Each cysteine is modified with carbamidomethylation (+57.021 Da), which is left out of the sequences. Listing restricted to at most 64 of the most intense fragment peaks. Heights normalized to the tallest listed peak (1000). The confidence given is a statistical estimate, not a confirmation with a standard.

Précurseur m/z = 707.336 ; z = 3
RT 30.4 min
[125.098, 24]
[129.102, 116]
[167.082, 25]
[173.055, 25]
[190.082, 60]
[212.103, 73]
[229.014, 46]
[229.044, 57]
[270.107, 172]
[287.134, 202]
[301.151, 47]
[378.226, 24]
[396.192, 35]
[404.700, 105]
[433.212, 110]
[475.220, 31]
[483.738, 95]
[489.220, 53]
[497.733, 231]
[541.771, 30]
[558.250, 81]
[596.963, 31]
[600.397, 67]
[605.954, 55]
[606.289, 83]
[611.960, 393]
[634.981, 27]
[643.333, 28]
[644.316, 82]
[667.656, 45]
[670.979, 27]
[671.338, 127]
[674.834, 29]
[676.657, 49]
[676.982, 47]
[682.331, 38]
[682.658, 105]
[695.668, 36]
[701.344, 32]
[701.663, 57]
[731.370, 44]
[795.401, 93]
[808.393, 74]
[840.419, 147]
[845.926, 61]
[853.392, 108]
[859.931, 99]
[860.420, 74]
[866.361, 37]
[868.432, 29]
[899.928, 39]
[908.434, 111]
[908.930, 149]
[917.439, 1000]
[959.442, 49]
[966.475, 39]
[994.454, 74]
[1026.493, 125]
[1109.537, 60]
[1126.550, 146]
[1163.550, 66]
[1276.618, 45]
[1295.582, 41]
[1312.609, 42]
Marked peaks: 190.08 y2 +NG, 287.13 y3 +P, 1126.55 y10, 1312.61 y12 +GE, 301.15 b3 +KGD, 558.25 b5 +QE, 671.34 b6 +L, 808.39 b7 +H, 404.70 b7²⁺, 433.21 b8²⁺ +G, 994.45 b9 +E, 497.73 b9²⁺, 674.83 b12²⁺ +PTR, 731.37 b13²⁺ +I, 795.40 b14²⁺ +Q, 859.93 b15²⁺ +E, 917.44 b16²⁺ +D, 173.06 y2-NH3, 270.11 y3-NH3, 1295.58 y12-NH3, 959.44 y17-NH3²⁺, 396.19 b7-NH3²⁺, 489.22 b9-NH3²⁺, 908.43 b16-H2O²⁺, 908.93 b16-NH3²⁺, 701.66 precursor-NH3³⁺, 212.10 internal PN
Possible peptides:
1. KGDQELHGEPTRIQEDPNG (99%)
Molecular formula: C87H138N28O34; Matched intensity: 58%; Bond coverage: 12 of 18; Protein: Cell adhesion molecule 3 (CADM3, Q8N126); Location: 167-185; Protein's organism: Homo sapiens; Order taken from the database: K1-D3, Q4-E5, P10-R12, N18-G19

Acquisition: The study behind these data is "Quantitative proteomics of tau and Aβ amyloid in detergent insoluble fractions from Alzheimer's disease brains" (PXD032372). Sample origin: Homo sapiens. Conditions of this sample: material: frontal cortex; clinical group: Alzheimer's disease. The proteins underwent Lys-N digestion. Fragmentation was carried out by HCD, with Orbitrap Eclipse as the instrument.